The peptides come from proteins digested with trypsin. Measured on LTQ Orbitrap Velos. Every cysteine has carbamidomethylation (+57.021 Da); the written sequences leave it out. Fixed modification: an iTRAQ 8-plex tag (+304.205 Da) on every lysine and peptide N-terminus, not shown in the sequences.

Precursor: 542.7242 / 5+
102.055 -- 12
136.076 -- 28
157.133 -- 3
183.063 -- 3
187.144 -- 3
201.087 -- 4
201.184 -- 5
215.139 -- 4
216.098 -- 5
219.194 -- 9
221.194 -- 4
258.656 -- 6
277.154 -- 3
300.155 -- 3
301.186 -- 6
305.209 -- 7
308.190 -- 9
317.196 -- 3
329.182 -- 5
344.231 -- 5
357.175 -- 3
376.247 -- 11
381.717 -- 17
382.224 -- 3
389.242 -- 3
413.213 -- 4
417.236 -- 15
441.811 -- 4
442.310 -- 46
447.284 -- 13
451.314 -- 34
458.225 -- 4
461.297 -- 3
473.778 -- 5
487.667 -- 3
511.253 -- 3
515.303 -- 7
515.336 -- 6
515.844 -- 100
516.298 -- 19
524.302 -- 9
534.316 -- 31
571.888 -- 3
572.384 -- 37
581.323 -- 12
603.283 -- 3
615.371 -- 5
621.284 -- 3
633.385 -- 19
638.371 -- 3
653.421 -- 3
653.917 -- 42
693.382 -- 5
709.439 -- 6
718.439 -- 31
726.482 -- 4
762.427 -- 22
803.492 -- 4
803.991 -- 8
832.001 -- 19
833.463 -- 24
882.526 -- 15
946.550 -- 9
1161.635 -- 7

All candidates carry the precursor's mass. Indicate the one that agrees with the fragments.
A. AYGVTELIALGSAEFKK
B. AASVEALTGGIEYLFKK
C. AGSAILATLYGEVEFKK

The answer is B. For the b and y ions, the match counts are 5 for A, 18 for B and 5 for C.

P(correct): 99%
Peak assignments:
immonium E: 102.055
immonium Y: 136.076
internal LT-CO: 187.144
internal EA: 201.087
internal LT: 215.139
internal TGG: 216.098
internal YL: 277.154
internal VEA: 300.155
tag ion: 305.209
internal LTGG: 329.182
y3 3+: 344.231
internal GGIE: 357.175
b1: 376.247
y2 2+: 442.310
b2: 447.284
y1: 451.314
y3 2+: 515.844
b3: 534.316
y4 2+: 572.384
b4-H2O: 615.371
b4: 633.385
y5 2+: 653.917
y6-H2O 2+: 709.439
y6 2+: 718.439
b5: 762.427
y8 2+: 803.492
y8 2+ isotope: 803.991
y9 2+: 832.001
b6: 833.463
y10 2+: 882.526
b7: 946.550
b10: 1161.635